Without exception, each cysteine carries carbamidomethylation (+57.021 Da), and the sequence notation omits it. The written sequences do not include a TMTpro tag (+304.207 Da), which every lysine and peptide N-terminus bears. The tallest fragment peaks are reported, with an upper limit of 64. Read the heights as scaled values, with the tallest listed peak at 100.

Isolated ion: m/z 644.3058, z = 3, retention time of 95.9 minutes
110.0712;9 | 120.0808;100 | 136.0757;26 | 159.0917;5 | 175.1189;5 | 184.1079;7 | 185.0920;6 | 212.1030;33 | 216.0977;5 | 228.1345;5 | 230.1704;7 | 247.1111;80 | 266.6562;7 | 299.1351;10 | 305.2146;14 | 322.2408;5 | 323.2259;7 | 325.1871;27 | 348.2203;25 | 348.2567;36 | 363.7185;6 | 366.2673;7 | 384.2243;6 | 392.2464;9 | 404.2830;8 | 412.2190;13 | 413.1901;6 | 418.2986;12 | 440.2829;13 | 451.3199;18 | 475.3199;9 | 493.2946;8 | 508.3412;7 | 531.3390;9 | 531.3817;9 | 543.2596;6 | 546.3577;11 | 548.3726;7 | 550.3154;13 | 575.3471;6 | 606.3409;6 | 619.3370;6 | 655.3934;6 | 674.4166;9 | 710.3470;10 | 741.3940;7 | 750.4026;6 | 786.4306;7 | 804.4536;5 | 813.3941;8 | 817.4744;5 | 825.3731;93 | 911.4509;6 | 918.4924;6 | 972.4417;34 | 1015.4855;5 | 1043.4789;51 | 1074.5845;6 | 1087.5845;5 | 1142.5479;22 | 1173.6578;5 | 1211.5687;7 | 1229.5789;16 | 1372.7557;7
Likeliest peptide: STGCDFAVSPNLMPM (confidence 99%)
PTMs: only the fixed ones
Elemental formula: C76[13C]7H132N18[15N]2O26S3
Mass error: -0.2 ppm
Intensity explained: 60%
Cleavages seen: 10 of 14
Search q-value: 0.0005
Organism: Rattus norvegicus
Observed mass: 1929.896 Da
Residues whose order the peaks leave open: P10-M13, P14-M15
Peak assignments: 247.11 y(2), 392.25 b(1), 493.29 b(2), 550.32 b(3), 710.35 b(4), 825.37 b(5), 972.44 b(6), 1043.48 b(7), 1142.55 b(8), 1229.58 b(9), 1211.57 b(9)-H2O, 1015.49 a(7), 184.11 int(PN-CO), 185.09 int(SP), 212.10 int(PN), 228.13 int(NL), 299.14 int(SPN), 325.19 int(PNL), 412.22 int(SPNL), 120.08 immonium F, 305.21 whole tag

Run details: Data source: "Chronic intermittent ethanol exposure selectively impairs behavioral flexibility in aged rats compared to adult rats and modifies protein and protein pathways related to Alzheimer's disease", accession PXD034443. The material is from Rattus norvegicus. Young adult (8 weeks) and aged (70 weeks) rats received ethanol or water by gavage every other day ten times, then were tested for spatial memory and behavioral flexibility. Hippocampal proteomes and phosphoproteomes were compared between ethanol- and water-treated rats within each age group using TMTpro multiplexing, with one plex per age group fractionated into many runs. Sample details: material: hippocampus; time: aged (70 weeks old at start); tmt mix: ethanol gavage and water gavage rats; fraction: 1. Digestion protease: trypsin. The mass spectrometer was Q Exactive HF.